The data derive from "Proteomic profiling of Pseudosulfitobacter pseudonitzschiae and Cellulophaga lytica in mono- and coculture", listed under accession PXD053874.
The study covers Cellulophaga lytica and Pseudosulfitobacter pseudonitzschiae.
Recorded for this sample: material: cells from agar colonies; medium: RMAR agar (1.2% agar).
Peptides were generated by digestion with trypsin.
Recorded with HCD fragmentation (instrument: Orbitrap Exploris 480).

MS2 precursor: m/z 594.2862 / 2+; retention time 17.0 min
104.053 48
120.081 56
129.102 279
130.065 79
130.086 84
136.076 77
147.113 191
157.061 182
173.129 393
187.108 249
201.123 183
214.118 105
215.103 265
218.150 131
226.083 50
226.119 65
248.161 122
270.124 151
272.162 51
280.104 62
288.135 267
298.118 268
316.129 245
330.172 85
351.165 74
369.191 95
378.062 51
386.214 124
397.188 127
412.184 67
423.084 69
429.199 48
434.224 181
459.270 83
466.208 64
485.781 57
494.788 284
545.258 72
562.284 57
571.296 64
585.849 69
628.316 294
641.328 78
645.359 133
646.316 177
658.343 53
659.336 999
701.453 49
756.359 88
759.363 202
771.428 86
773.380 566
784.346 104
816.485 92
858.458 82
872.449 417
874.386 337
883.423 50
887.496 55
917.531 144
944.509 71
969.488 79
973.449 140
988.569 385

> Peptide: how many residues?
Residue count: 10.

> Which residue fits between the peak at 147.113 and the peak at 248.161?
The match is threonine (T): gap 101.048, residue mass 101.048.

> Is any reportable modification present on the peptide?
The answer is no.

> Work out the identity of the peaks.
y1 at 147.113, y2 at 248.161, y4 at 434.224, y5 at 562.284, y6 at 659.336, y6++ at 330.172, y7 at 773.380, y8 at 872.449, b2 at 316.129, y1-H2O at 129.102, y1-NH3 at 130.086, y5-NH3 at 545.258, y6-H2O at 641.328, y7-NH3 at 756.359, b2-H2O at 298.118, b3-H2O at 397.188, a2 at 288.135, internal-PQGE at 412.184

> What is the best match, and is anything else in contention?
EWVNPQGETK (0.90)
Likely interfering peptide: DVVDMGGQPNR/2 at m/z 594.28, with b2 at 215.103, y3 at 386.214, b4 at 429.199, y5 at 571.296, y6 at 628.316, y8 at 874.386, y9 at 973.449